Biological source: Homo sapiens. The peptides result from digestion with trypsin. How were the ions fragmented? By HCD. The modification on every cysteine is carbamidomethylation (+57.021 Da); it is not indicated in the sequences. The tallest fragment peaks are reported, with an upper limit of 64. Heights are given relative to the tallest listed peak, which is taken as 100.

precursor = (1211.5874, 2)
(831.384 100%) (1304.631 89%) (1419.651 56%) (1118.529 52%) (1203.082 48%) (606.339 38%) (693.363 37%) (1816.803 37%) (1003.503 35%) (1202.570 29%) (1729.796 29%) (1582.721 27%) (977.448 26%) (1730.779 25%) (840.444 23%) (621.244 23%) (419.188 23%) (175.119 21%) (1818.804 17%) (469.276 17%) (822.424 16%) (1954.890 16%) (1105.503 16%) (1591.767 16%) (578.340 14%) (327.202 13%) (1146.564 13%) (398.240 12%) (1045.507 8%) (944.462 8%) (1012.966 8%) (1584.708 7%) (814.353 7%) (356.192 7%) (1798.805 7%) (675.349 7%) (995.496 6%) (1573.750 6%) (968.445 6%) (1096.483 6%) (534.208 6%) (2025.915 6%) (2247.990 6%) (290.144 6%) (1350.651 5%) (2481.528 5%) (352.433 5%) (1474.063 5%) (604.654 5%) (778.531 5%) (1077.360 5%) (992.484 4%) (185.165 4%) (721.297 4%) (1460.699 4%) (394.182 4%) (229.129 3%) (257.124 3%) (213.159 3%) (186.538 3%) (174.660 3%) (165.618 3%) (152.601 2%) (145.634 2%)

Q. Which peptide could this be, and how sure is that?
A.
- VINAAHSFYN[+0.9840]GTTTLPISDEDR, probability 99%

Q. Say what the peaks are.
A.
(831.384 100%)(y7) (1304.631 89%)(y12) (1419.651 56%)(y13) (1118.529 52%)(b10) (1203.082 48%)(parent-NH3(2+)) (606.339 38%)(b6) (693.363 37%)(b7) (1816.803 37%)(y16) (1003.503 35%)(b9) (1202.570 29%)(parent-H2O(2+)) (1729.796 29%)(y15) (1582.721 27%)(y14) (977.448 26%)(y17(2+)) (1730.779 25%)(?) (840.444 23%)(b8) (621.244 23%)(y5) (419.188 23%)(y3) (175.119 21%)(y1) (1818.804 17%)(?) (469.276 17%)(b5) (822.424 16%)(b8-H2O) (1954.890 16%)(?) (1105.503 16%)(y20(2+)) (1591.767 16%)(b15) (578.340 14%)(a6) (327.202 13%)(b3) (1146.564 13%)(y10) (398.240 12%)(b4) (1045.507 8%)(y9) (944.462 8%)(y8) (1012.966 8%)(y18(2+)) (1584.708 7%)(?) (814.353 7%)(y7-NH3) (356.192 7%)(?) (1798.805 7%)(y16-H2O) (675.349 7%)(b7-H2O) (995.496 6%)(?) (1573.750 6%)(b15-H2O) (968.445 6%)(y17-H2O(2+)) (1096.483 6%)(y20-H2O(2+)) (534.208 6%)(y4) (2025.915 6%)(?) (2247.990 6%)(?) (290.144 6%)(y2) (1350.651 5%)(?) (2481.528 5%)(?) (352.433 5%)(?) (1474.063 5%)(?) (604.654 5%)(?) (778.531 5%)(?) (1077.360 5%)(?) (992.484 4%)(?) (185.165 4%)(a2) (721.297 4%)(?) (1460.699 4%)(b14-H2O) (394.182 4%)(NAAH internal) (229.129 3%)(?) (257.124 3%)(NAA internal) (213.159 3%)(b2) (186.538 3%)(?) (174.660 3%)(?) (165.618 3%)(?) (152.601 2%)(?) (145.634 2%)(?)

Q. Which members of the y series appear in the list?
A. y1, y2, y3, y4, y5, y7, y8, y9, y10, y12, y13, y14, y15, y16, y17, y18 and y20.

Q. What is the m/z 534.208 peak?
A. Assignment for m/z 534.208: y4, i.e. the last 4 residues (DEDR), charge 1+.